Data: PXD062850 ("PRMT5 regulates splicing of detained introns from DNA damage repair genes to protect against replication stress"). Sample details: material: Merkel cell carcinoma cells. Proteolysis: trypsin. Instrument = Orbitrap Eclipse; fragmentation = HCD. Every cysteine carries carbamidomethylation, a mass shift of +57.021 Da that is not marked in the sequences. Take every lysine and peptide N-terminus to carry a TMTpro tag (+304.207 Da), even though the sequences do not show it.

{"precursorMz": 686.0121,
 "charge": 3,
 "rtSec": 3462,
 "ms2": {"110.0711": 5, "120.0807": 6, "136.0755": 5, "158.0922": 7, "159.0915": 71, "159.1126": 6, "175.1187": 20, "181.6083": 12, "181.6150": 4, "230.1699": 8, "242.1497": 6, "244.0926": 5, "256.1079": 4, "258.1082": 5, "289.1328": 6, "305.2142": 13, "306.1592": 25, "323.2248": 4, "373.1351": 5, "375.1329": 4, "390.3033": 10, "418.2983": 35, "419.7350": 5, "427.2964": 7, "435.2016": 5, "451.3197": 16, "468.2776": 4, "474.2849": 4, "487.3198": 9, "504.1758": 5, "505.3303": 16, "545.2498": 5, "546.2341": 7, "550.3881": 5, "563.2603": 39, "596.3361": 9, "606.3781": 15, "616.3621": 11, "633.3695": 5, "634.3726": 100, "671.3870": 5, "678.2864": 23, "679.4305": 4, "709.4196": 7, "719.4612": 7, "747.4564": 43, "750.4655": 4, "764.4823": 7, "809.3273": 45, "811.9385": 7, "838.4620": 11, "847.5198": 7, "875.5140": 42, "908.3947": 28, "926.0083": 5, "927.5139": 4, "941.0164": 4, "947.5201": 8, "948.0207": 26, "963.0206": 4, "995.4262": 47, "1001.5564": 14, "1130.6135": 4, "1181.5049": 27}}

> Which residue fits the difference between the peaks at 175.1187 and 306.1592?
Peak-to-peak difference 131.0405; matches methionine (M), residue mass 131.0405.

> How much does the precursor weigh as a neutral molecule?
2055.014 Da, found by subtracting 1.00728 from the m/z and multiplying the difference by 3.

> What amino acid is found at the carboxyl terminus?
Arginine (R).

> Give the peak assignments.
175.12 -> y1; 306.16 -> y2; 435.20 -> y3; 563.26 -> y4; 678.29 -> y5; 809.33 -> y6; 908.39 -> y7; 995.43 -> y8; 1181.50 -> y9; 418.30 -> b1; 505.33 -> b2; 634.37 -> b3; 747.46 -> b4; 875.51 -> b5; 158.09 -> y1-NH3; 289.13 -> y2-NH3; 545.25 -> y4-H2O; 546.23 -> y4-NH3; 487.32 -> b2-H2O; 616.36 -> b3-H2O; 1130.61 -> b7-H2O; 390.30 -> a1; 606.38 -> a3; 719.46 -> a4; 847.52 -> a5; 242.15 -> internal LQ; 244.09 -> internal DQ; 258.11 -> internal QE; 373.14 -> internal DQE; 375.13 -> internal MDQ; 504.18 -> internal MDQE; 159.09 -> Imm-W; 305.21 -> tag ion

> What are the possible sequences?
ISELQWSVMDQEMR (very high, 99%)